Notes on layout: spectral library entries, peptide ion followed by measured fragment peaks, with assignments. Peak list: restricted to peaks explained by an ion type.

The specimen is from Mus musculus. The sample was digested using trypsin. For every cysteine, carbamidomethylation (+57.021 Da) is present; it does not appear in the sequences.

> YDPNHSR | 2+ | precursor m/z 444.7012
110.071 10 Imm-H
112.087 23 Imm-R-NH3
136.075 40 Imm-Y
157.109 17 y1-H2O
158.091 15 y1-NH3
175.119 100 y1
251.103 19 a2
262.148 8 y2
279.097 7 b2
297.143 15 y5-NH3++
305.656 70 y5++
363.168 8 y6++
399.208 13 y3
513.252 12 y4
610.304 63 y5
Estimated confidence: near certain